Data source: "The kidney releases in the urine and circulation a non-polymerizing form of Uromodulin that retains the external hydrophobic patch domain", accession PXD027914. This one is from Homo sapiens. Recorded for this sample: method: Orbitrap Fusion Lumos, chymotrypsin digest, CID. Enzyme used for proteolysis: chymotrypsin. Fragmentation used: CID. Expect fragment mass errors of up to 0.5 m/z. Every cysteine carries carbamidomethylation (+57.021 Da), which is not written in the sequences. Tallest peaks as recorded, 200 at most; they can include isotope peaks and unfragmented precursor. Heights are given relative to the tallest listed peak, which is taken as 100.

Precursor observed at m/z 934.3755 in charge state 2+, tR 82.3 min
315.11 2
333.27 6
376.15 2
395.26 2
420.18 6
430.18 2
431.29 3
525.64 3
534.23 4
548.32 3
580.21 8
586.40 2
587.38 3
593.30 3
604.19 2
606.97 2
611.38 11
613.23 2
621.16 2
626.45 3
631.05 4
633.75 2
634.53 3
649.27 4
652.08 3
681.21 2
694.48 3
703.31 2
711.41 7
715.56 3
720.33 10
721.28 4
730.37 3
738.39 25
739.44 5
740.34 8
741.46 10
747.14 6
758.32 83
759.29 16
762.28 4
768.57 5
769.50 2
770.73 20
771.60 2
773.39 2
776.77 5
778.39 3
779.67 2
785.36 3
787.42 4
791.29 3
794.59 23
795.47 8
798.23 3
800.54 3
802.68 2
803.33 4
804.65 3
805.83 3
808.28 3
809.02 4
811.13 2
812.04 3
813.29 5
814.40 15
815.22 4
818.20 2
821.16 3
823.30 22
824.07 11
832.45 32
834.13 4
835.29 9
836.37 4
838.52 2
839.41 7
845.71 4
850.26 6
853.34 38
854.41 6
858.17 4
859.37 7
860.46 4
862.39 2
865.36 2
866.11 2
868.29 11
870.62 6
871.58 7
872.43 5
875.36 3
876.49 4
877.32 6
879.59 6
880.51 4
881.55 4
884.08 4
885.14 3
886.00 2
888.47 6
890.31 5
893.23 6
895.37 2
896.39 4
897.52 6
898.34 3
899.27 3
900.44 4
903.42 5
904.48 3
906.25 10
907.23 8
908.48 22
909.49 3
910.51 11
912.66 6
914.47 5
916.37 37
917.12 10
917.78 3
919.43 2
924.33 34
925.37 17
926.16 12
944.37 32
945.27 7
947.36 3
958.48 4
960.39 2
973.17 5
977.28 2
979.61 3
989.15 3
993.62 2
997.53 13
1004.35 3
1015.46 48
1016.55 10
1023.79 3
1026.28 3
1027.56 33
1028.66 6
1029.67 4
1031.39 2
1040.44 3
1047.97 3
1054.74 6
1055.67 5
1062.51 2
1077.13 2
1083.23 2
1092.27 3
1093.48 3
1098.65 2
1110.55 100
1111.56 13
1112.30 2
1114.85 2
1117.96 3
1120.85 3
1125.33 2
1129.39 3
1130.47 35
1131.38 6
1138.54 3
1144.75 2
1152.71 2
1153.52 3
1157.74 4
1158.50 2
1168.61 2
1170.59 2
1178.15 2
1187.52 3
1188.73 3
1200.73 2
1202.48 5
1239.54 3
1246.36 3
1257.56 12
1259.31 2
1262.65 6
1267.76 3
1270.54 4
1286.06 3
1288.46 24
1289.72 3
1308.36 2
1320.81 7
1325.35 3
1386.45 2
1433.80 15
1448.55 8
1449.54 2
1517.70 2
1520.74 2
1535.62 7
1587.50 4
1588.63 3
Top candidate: HEAGSEFWADGTCSQW - 0.99
Monoisotopic mass: 1866.7268 Da
Bonds covered: 11 of 15
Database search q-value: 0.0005
From protein: IgGFc-binding protein (FCGBP, Q9Y6R7)
Precursor neutral mass: 1866.736 Da
Residues whose order the peaks leave open: H1-G4, S5-E6
Matched peaks: 1110.55 -> y9 | 758.32 -> b7 | 1015.46 -> b9 | 853.34 -> y7 | 1130.47 -> b10 | 924.33 -> y8 | 832.45 -> b15 2+ | 944.37 -> b8 | 738.39 -> y6 | 1288.46 -> b12 | 759.29 -> b7 isotope | 997.53 -> b9-H2O | 1111.56 -> y9 isotope | 1257.56 -> y10 | 611.38 -> b6 | 720.33 -> y6-H2O | 1016.55 -> b9 isotope | 835.29 -> y7-H2O | 580.21 -> y4 | 1448.55 -> b13 | 740.34 -> b7-H2O | 1535.62 -> b14 | 945.27 -> b8 isotope | 854.41 -> y7 isotope | 333.27 -> y2 | 1131.38 -> b10 isotope | 420.18 -> y3 | 739.44 -> y6 isotope | 1270.54 -> b12-H2O | 593.30 -> b6-H2O | 1187.52 -> b11 | 1239.54 -> y10-H2O | 730.37 -> a7 | 1449.54 -> b13 isotope | 395.26 -> b4 | 1517.70 -> b14-H2O | 681.21 -> y5